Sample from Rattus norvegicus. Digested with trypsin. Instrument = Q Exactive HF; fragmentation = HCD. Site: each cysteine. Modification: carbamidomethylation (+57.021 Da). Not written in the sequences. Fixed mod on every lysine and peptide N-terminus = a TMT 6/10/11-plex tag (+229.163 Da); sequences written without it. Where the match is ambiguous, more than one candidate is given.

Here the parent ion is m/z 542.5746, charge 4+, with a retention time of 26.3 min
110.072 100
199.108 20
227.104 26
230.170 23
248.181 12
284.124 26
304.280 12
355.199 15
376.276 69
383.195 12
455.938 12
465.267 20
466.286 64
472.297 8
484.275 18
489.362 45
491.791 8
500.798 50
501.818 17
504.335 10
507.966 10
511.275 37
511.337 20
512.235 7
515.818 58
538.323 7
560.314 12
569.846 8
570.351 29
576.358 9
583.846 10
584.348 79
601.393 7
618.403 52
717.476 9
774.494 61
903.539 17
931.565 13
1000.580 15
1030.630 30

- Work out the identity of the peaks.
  {"y1 +K": 376.276, "y2 +L": 489.362, "y3 +E": 618.403, "y4 +V": 717.476, "y5 +G": 774.494, "y6 +E": 903.539, "y7 +P": 1000.580, "y7^2+": 500.798, "b5": 931.565, "b5^2+": 466.286, "b6 +V": 1030.630, "b6^2+": 515.818, "b7^2+ +H": 584.348, "b9^3+ +PE": 465.267, "b10^3+ +G": 484.275, "b12^3+ +VE": 560.314, "y7-H2O^2+": 491.791, "precursor-NH3^4+": 538.323, "internal PE-CO": 199.108, "internal PE": 227.104, "internal PEG": 284.124, "internal PEGV": 383.195, "internal PEGVE": 512.235, "immonium H": 110.072, "whole tag": 230.170}

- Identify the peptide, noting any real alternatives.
  KSGAEVHPEGVELK
Estimated confidence: 99%